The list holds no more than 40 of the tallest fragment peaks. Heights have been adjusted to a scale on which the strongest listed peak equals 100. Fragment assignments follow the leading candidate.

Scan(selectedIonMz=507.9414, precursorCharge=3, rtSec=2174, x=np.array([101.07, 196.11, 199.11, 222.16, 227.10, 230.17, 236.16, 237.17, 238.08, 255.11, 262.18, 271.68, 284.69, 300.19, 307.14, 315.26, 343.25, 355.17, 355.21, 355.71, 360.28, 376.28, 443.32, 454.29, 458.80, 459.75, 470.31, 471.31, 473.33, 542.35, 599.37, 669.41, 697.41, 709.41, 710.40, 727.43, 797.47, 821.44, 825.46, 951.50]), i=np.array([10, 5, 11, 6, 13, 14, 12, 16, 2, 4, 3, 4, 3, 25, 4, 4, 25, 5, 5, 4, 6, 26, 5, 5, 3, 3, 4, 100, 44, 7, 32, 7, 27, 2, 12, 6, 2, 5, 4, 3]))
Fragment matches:
376.28 y(1)
473.33 y(2)
237.17 y(2)^2
343.25 b(1)
471.31 b(2)
697.41 b(4)
825.46 b(5)
542.35 y(3)-H3PO4
271.68 y(3)-H3PO4^2
599.37 y(4)-H3PO4
300.19 y(4)-H3PO4^2
727.43 y(5)-H3PO4
454.29 b(2)-NH3
315.26 a(1)
443.32 a(2)
669.41 a(4)
797.47 a(5)
199.11 internal PE-CO
227.10 internal PE
101.07 imm(Q)
230.17 intact tag
Peptide: (tmt)-LQPEQGS(ph)PK(tmt)
Confidence: 0.99
Other contenders: none close
Modifications: a TMT 6/10/11-plex tag on the N-terminus, phosphorylation on S7 and a TMT 6/10/11-plex tag on K9
Elemental formula: C58[13C]8H111N14[15N]2O22P
Calculated monoisotopic mass: 1520.8006 Da
Mass error: +1.2 ppm
Share of listed intensity explained: 81%
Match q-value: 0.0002
Species: Mus musculus
Precursor neutral mass: 1520.802 Da

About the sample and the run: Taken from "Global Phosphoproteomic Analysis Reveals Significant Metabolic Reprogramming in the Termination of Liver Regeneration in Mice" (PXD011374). The biological source of the sample is Mus musculus. The sample: material: liver; extract: phosphopeptides (IMAC enrichment). Cleaved with trypsin. The peptide ions were fragmented by HCD; the mass spectrometer was Q Exactive Plus.